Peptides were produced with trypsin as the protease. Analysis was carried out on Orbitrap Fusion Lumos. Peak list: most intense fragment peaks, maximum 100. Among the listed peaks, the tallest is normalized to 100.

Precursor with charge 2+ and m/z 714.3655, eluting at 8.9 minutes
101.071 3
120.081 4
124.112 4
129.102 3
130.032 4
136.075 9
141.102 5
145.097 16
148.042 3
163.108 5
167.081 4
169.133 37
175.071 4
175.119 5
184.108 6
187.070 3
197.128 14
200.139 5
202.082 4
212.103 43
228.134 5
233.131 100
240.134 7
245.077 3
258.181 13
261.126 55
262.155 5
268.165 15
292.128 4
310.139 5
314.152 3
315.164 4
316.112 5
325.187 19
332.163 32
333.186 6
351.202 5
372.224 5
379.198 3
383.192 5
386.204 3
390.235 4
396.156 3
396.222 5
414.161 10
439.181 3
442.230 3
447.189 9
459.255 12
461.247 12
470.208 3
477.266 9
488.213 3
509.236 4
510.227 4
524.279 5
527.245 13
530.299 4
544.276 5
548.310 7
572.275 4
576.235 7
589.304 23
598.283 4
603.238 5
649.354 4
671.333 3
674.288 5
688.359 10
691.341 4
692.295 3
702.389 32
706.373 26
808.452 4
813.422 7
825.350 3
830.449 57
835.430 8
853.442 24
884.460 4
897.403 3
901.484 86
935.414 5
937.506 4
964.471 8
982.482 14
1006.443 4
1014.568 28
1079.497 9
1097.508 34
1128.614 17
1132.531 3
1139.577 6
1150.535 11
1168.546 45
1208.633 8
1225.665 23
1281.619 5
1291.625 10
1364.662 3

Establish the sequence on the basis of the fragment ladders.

Given a precursor m/z of 714.3655 and a charge of 2+, the neutral mass equals 1426.716 Da.

The y series is read from the C-terminus and starts from water plus a proton (19.018):
y1 175.119: +156.101 = R
y3 333.186: +158.067 = a gap that may be A + S, or G + T (this step gives no order)
y4 461.247: +128.061 = Q
y5 589.304: +128.057 = Q
y6 702.389: +113.085 = L/I
y7 830.449: +128.060 = Q
y8 901.484: +71.035 = A
y9 1014.568: +113.084 = L/I
y10 1128.614: +114.046 = N
y11 1225.665: +97.051 = P
Delta (MH+ - last y): 202.06 = a gap that may be A + M, or D + S (this step gives no order)

b ions: N-terminus first, starting mass one proton (1.007):
b 414.161: +413.154 = an unresolved gap
b 527.245: +113.084 = L/I
b 598.283: +71.038 = A

So far the sequence reads <gap 202.06>PNLAQLQQ<gap 158.067>R, with masses in place of the unread parts. Leu and Ile weigh the same, so both are written L.

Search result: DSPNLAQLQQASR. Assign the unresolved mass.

Gap 202.06 -> DS (202.059)
Gap 158.067 -> AS (158.069)
Peptide mass: 1426.716 Da (calculated).

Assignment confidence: firm
Labelled peaks:
y8	901.484
y7	830.449
y6	702.389
y9	1014.568
y5	589.304
y11	1225.665
PNL internal	325.187
y10	1128.614
b5	527.245
y4	461.247
b4	414.161
y11-NH3	1208.633
y7-NH3	813.422
y3	333.186
PNLAQ internal	524.279
y1	175.119
PNLA internal	396.222
b5-H2O	509.236
a2	175.071
b6	598.283
y5-NH3	572.275
y8-NH3	884.460
Q immonium	101.071